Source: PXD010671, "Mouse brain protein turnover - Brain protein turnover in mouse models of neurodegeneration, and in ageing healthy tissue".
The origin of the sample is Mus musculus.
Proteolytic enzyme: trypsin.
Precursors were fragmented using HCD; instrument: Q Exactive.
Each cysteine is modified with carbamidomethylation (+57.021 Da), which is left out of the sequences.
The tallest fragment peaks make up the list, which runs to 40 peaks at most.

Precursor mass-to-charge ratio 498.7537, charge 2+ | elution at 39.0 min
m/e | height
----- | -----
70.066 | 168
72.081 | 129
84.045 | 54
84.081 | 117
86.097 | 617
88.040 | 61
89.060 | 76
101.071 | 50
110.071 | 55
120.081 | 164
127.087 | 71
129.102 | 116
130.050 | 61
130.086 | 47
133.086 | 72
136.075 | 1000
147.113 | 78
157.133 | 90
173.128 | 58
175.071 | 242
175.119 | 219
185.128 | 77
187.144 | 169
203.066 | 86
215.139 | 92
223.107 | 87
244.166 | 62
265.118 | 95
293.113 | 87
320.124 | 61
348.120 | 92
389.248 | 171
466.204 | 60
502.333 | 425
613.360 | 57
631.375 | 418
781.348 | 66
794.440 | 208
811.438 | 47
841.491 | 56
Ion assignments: 84.045 is imm(E-H2O), 86.097 is imm(L/I), 88.040 is a1, 136.075 is imm(Y), 175.071 is a2, 175.119 is y1, 187.144 is internal LT-CO, 203.066 is b2, 215.139 is internal LT, 265.118 is internal YE-CO, 293.113 is internal YE, 348.120 is b3-H2O, 389.248 is y3, 502.333 is y4, 613.360 is y5-H2O, 631.375 is y5, 794.440 is y6
Top hit: DSYELTLR
ID confidence: 99%
Formula: C43H69N11O16; Calculated monoisotopic mass: 995.4924 Da; Error: +0.5 ppm; Share of listed intensity explained: 69%; Bonds covered: 5 of 7; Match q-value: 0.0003; Species: Mus musculus; Measured neutral mass: 995.493 Da; Order not shown by the fragments: D1-S2, T6-L7